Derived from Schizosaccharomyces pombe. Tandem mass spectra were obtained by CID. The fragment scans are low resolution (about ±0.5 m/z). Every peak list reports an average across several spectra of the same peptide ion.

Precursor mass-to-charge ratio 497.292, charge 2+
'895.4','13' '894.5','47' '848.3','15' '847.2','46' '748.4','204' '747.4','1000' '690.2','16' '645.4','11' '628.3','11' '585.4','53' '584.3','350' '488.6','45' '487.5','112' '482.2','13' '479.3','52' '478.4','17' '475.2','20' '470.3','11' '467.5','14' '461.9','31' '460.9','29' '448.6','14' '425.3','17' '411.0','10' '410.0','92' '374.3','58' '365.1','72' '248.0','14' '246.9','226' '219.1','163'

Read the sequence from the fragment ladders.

Precursor: m/z 497.292; charge: 2+; neutral mass: 992.569 Da.

Beginning at water plus a proton (19.018), read the y ions from the C-terminus:
y? 487.5: +468.5 = residues left unassigned
y? 584.3: +96.8 = P
y? 747.4: +163.1 = Y
y? 894.5: +147.1 = F
Last y ion to MH+: 99.1 = V

b series read N-terminus first; origin at a proton (1.007):
b2 246.9: +245.9 = a gap, perhaps D + M, or F + V, or M(+15.99) + V
b3 410.0: +163.1 = Y
b? 847.2: +437.2 = residues left unassigned
Gap between the last b ion and the whole peptide (MH+, less water): 128.4 = K/Q

From b 847.2, y 487.5 and the neutral mass: 340.1 = residues left unassigned

Result: VFYP<340.1>(K/Q), incomplete where a mass is shown.

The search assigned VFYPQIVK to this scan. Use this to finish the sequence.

Gap 340.1 -> QIV (340.211)
The peptide's calculated mass is 992.570 Da.

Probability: 99%
Fragment matches: 219.1 is a2 | 246.9 is b2 | 374.3 is y6++ | 410.0 is b3 | 411.0 is b3 iso1 | 479.3 is a4 | 487.5 is y4 | 488.6 is y4 iso1 | 584.3 is y5 | 585.4 is y5 iso1 | 747.4 is y6 | 847.2 is b7 | 848.3 is b7 iso1 | 894.5 is y7 | 895.4 is y7 iso1